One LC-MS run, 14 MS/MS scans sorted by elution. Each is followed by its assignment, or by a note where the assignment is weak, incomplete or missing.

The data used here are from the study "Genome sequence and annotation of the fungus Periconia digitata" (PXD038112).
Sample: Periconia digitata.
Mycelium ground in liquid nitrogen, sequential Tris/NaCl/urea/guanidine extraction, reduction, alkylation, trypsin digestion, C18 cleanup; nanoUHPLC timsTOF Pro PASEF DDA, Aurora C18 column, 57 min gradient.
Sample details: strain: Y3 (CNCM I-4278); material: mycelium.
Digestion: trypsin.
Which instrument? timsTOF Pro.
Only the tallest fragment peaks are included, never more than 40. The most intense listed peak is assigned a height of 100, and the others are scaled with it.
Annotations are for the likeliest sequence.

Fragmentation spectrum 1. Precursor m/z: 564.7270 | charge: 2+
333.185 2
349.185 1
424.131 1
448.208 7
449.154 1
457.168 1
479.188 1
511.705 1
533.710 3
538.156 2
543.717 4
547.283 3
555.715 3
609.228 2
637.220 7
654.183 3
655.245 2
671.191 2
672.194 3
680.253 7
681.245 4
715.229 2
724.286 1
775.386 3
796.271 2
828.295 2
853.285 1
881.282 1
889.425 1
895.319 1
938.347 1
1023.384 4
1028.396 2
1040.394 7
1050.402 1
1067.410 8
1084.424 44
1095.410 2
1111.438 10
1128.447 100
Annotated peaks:
* 333.185 = y(3)
* 448.208 = y(4)
* 547.283 = y(5)
* 715.229 = y(6)
* 828.295 = y(7)
* 681.245 = b(6)
* 796.271 = b(7)
* 938.347 = y(8)-H2O
* 555.715 = p-H2O++
* 1128.447 = p
What it could be:
  TAQIDVDTGR, carrying an iron(III) ion in place of three protons (+52.911 Da) at an undetermined site | 40%
  anything else | 60%
Observed mass: 1127.439 Da

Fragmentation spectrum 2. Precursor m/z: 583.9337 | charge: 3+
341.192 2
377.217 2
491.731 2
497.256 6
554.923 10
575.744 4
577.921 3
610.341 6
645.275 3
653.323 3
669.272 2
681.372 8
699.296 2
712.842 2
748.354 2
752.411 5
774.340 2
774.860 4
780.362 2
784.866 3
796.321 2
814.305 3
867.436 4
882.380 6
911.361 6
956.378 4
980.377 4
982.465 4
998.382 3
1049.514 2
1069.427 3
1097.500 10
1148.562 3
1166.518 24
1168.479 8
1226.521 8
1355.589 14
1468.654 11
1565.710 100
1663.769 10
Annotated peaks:
* 497.256 = y(4)
* 610.341 = y(5)
* 681.372 = y(6)
* 341.192 = y(6)++
* 752.411 = y(7)
* 867.436 = y(8)
* 982.465 = y(9)
* 491.731 = y(9)++
* 1097.500 = y(10)
* 1226.521 = y(11)
* 1355.589 = y(12)
* 1468.654 = y(13)
* 1565.710 = y(14)
* 554.923 = y(15)+++
* 653.323 = b(6)
* 998.382 = b(9)
* 1069.427 = b(10)
* 774.340 = y(14)-H2O++
* 774.860 = y(14)-NH3++
* 377.217 = b(4)-H2O
* 980.377 = b(9)-H2O
What it could be:
  SPPLEEDDDAALNHAR | 99%
Theoretical neutral mass: 1748.7966 Da
From protein: Septin-type G domain-containing protein (PDIGIT_LOCUS3028, A0A9W4U7V6)
Observed mass: 1748.779 Da
Order taken from the database: N13-R16

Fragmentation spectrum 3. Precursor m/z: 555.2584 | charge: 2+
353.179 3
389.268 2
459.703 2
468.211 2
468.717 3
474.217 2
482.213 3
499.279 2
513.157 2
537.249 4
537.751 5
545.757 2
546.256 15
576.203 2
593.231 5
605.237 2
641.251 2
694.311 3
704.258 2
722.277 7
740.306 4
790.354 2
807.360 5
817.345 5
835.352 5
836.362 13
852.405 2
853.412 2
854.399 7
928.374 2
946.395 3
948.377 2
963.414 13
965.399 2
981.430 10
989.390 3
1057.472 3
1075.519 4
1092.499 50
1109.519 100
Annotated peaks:
* 641.251 = y(5)
* 740.306 = y(6)
* 853.412 = y(7)
* 722.277 = b(6)
* 835.352 = b(7)
* 963.414 = b(8)
* 836.362 = y(7)-NH3
* 353.179 = b(3)-NH3
* 704.258 = b(6)-H2O
* 817.345 = b(7)-H2O
* 946.395 = b(8)-NH3
* 807.360 = a(7)
* 546.256 = p-H2O++
* 1109.519 = p
What it could be:
  QQIVAELQK, carrying an iron(III) ion in place of three protons (+52.911 Da) at an undetermined site | 90%
From protein: ATP synthase subunit 5, mitochondrial (PDIGIT_LOCUS12720, A0A9W4XPI7)
Observed mass: 1108.502 Da

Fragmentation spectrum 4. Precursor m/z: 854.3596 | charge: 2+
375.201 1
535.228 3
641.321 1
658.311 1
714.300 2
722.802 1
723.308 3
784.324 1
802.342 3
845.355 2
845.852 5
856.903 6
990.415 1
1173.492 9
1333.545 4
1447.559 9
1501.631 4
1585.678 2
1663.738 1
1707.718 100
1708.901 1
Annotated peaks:
* 658.311 = y(7)
* 1173.492 = y(12)
* 1333.545 = y(13)
* 1447.559 = y(14)
* 375.201 = b(3)
* 535.228 = b(4)
* 722.802 = b(13)++
* 1501.631 = b(14)
* 714.300 = b(13)-NH3++
* 1585.678 = b(15)-NH3
* 845.355 = p-H2O++
* 845.852 = p-NH3++
* 1707.718 = p
What it could be:
  LFNC(cam)PSSEDAHSVGTS | 90%
Theoretical neutral mass: 1706.7206 Da
From protein: Glutamate decarboxylase (PDIGIT_LOCUS9837, A0A9W4UKU9)
Observed mass: 1706.705 Da
Order taken from the database: L1-F2, P5-D9, A10-V13, T15-S16

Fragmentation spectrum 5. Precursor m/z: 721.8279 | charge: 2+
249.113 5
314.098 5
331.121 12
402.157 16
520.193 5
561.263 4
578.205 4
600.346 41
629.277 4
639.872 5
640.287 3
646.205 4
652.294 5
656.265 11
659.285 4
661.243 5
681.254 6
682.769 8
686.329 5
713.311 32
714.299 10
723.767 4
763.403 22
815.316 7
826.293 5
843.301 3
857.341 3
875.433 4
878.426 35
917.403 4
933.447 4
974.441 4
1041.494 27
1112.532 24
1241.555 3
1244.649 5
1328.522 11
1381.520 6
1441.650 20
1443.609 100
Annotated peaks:
* 600.346 = y(5)
* 763.403 = y(6)
* 878.426 = y(7)
* 1041.494 = y(8)
* 1112.532 = y(9)
* 1241.555 = y(10)
* 331.121 = b(3)
* 402.157 = b(4)
* 843.301 = b(7)
* 314.098 = b(3)-NH3
* 826.293 = b(7)-NH3
* 815.316 = a(7)
* 713.311 = p-NH3++
What it could be:
  SNEAYDYPTNIR | 99%
Theoretical neutral mass: 1441.6474 Da
From protein: BAR domain-containing protein (PDIGIT_LOCUS10668, A0A9W4UKB9)
Observed mass: 1441.641 Da
Order taken from the database: S1-N2, P8-R12

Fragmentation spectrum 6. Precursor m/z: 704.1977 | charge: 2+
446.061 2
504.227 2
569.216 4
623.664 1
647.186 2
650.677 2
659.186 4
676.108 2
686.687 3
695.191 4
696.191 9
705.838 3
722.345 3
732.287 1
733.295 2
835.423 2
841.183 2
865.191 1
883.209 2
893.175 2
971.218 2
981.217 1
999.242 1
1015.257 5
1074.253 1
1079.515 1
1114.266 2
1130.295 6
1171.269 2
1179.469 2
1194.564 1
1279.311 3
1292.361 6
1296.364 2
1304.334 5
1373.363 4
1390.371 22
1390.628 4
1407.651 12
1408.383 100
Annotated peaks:
* 569.216 = y(4)
* 732.287 = y(5)
* 1015.257 = y(7)
* 1292.361 = y(9)
* 676.108 = b(5)
* 695.191 = p-H2O++
What it could be:
  DYNDDYMMC(cam)K with an iron(III) ion in place of three protons (+52.911 Da) (unlocalised) | 40%
  anything else | 60%
Observed mass: 1406.381 Da

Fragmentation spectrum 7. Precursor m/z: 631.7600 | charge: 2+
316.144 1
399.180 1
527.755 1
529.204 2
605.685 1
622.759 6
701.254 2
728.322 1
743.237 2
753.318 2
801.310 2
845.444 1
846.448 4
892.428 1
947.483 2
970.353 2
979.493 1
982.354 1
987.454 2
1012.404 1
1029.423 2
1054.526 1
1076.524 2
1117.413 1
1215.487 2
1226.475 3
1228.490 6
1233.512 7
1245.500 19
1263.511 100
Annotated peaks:
* 622.759 = p-H2O++
What it could be:
  YADLPELSSSK with an iron(III) ion in place of three protons (+52.911 Da) (unlocalised) | 40%
  anything else | 60%
Observed mass: 1261.505 Da

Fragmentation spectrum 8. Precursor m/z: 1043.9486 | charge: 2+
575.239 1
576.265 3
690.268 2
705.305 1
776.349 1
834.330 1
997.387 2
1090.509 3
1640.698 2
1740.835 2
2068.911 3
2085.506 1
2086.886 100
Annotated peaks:
* 576.265 = y(6)
* 705.305 = y(7)
* 776.349 = y(8)
* 1090.509 = y(12)
* 1640.698 = y(17)
* 575.239 = b(5)
* 690.268 = b(6)
* 834.330 = b(8)
* 997.387 = b(9)
* 2086.886 = p
What it could be:
  SMLDQDSGYGGSLAEGEASGR | 90%
Theoretical neutral mass: 2085.8909 Da
From protein: Dynamin-type G domain-containing protein (PDIGIT_LOCUS5686, A0A9W4XIA1)
Observed mass: 2085.883 Da
Order taken from the database: S1-D4, S7-G8, G10-L13, G16-R21

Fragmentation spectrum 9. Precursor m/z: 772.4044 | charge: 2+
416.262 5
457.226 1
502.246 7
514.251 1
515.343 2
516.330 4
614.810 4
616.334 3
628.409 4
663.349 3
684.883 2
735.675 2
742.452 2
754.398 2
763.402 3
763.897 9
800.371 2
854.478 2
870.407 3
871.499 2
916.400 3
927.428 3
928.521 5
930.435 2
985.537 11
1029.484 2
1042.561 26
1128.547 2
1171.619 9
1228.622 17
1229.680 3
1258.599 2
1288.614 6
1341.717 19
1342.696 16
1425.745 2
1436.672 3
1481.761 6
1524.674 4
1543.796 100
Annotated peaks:
* 416.262 = y(3)
* 628.409 = y(5)
* 742.452 = y(6)
* 871.499 = y(7)
* 928.521 = y(8)
* 985.537 = y(9)
* 1042.561 = y(10)
* 1171.619 = y(11)
* 1228.622 = y(12)
* 614.810 = y(12)++
* 1341.717 = y(13)
* 502.246 = b(5)
* 916.400 = b(10)
* 1029.484 = b(11)
* 1128.547 = b(12)
* 854.478 = y(7)-NH3
* 1425.745 = y(14)-NH3
* 763.402 = p-H2O++
* 763.897 = p-NH3++
* 1543.796 = p
What it could be:
  TTLGEGGGENLVQLR | 99%
Theoretical neutral mass: 1542.8002 Da
From protein: Twinfilin (PDIGIT_LOCUS10484, A0A9W4XXA3)
Observed mass: 1542.794 Da
Order taken from the database: Q13-R15

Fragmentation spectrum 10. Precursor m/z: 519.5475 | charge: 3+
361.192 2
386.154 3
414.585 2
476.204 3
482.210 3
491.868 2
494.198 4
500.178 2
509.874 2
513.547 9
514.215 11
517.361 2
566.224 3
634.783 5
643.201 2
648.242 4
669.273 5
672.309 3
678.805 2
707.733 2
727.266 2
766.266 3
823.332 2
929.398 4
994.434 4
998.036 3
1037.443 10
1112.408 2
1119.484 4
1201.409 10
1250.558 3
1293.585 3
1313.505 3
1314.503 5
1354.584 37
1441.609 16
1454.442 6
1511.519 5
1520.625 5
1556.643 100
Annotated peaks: no ion series assigned
What it could be: not identified
Observed mass: 1555.621 Da

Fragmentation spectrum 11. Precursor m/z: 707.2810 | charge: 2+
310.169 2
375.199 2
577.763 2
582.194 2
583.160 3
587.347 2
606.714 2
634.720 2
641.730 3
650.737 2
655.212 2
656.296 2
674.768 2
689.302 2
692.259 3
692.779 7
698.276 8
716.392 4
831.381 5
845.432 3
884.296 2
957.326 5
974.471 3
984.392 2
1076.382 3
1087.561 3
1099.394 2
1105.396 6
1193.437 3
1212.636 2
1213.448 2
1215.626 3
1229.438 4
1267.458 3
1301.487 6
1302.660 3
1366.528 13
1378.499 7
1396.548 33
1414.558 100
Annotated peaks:
* 831.381 = y(7)
* 1229.438 = y(10)
* 650.737 = y(11)++
* 957.326 = b(9)
* 1267.458 = b(11)
* 656.296 = y(5)-NH3
* 606.714 = y(10)-NH3++
* 641.730 = y(11)-H2O++
* 698.276 = p-H2O++
What it could be:
  IAMDVASSEFYK with an iron(III) ion in place of three protons (+52.911 Da); the site is not settled | 40%
  anything else | 60%
Observed mass: 1412.547 Da

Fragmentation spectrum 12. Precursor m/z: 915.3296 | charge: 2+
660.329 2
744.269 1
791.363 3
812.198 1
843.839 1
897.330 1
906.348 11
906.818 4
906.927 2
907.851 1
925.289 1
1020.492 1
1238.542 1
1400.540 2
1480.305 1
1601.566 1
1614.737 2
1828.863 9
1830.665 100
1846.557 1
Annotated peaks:
* 660.329 = y(5)
* 791.363 = y(6)
* 1601.566 = y(13)
* 906.348 = p-H2O++
* 906.818 = p-NH3++
What it could be:
  IDDSPDDIDMDLEQR with an iron(III) ion in place of three protons (+52.911 Da); the site is not settled | 40%
  anything else | 60%
Observed mass: 1828.645 Da

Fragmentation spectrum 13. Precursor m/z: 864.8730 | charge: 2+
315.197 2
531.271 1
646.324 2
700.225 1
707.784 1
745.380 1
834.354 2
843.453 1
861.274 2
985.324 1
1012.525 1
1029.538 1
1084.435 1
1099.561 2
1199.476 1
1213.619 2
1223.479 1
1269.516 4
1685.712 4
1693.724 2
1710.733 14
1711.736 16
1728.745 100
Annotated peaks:
* 315.197 = y(3)
* 531.271 = y(5)
* 843.453 = y(8)
* 1029.538 = y(9)
* 700.225 = b(6)
* 1084.435 = b(9)
* 1012.525 = y(9)-NH3
* 1728.745 = p
What it could be:
  FVVDGEWVVNDTAPK, carrying an iron(III) ion in place of three protons (+52.911 Da) at an undetermined site | 40%
  anything else | 60%
Observed mass: 1727.731 Da

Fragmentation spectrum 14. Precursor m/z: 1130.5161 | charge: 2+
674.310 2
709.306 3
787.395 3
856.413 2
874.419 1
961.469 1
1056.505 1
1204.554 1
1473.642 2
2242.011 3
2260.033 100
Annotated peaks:
* 709.306 = y(6)
* 1056.505 = y(9)
* 1473.642 = y(14)
* 674.310 = b(6)
* 787.395 = b(7)
* 874.419 = b(8)
* 961.469 = b(9)
* 1204.554 = b(12)
* 856.413 = b(8)-H2O
* 2260.033 = p
What it could be:
  IVSDC(cam)VISSDGAYALSSSWDK | 90%
Theoretical neutral mass: 2259.0365 Da
From protein: Guanine nucleotide-binding protein subunit beta-like protein (PDIGIT_LOCUS3301, A0A9W4U5K9)
Observed mass: 2259.018 Da
Order taken from the database: I1-V6, D10-A12, Y13-L15, S16-K21